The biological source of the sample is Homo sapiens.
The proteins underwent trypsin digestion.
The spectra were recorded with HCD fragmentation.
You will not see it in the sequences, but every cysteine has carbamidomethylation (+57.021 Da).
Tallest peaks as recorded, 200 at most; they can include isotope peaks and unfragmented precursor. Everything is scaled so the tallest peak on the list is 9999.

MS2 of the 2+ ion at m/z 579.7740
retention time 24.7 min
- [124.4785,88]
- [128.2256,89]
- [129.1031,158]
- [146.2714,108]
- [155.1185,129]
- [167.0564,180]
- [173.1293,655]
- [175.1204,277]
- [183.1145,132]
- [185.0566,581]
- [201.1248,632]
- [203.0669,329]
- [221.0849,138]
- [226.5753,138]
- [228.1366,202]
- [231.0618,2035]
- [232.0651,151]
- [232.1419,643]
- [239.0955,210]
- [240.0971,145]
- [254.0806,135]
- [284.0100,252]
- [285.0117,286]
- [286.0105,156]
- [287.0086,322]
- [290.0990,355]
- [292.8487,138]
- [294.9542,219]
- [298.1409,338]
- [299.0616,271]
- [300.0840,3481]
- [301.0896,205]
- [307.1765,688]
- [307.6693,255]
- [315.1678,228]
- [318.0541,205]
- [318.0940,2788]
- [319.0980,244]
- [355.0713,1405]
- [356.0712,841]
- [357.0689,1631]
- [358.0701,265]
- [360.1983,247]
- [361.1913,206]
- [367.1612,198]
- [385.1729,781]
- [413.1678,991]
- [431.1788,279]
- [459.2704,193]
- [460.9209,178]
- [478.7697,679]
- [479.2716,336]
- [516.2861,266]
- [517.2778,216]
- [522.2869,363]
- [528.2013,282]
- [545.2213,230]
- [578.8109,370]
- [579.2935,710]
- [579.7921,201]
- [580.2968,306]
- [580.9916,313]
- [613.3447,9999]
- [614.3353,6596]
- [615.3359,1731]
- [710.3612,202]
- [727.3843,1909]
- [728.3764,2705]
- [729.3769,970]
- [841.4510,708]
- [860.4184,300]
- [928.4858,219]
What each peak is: {"175.12": "y(1)+ +R", "232.14": "y(2)+ +G", "360.20": "y(3)+ +Q", "459.27": "y(4)+ +V", "516.29": "y(5)+ +G", "613.34": "y(6)+ +P", "307.18": "y(6)++", "728.38": "y(7)+ +N[+0.9840]", "841.45": "y(8)+ +L", "928.49": "y(9)+ +S", "231.06": "b(2)+ +DD", "318.09": "b(3)+ +S", "431.18": "b(4)+ +L", "300.08": "b(3)-H2O+", "413.17": "b(4)-H2O+", "528.20": "b(5)-H2O+", "203.07": "a(2)+", "290.10": "a(3)+", "173.13": "internal SL-CO", "183.11": "internal SL-H2O", "201.12": "internal SL", "228.14": "internal VQ", "232.07": "b(2)+ M+1", "301.09": "b(3)-H2O+ M+1", "319.10": "b(3)+ M+1", "729.38": "y(7)+ M+1"}
Candidate peptides:
1. DDSLN[+0.9840]PGVQGR - 98%
Modifications: deamidation on N5
Chemical formula: C46H75N15O20
Precursor error: +1.9 ppm
Matched intensity: 55%
Protein's organism: Homo sapiens
Observed mass: 1157.533 Da
Order taken from the database: none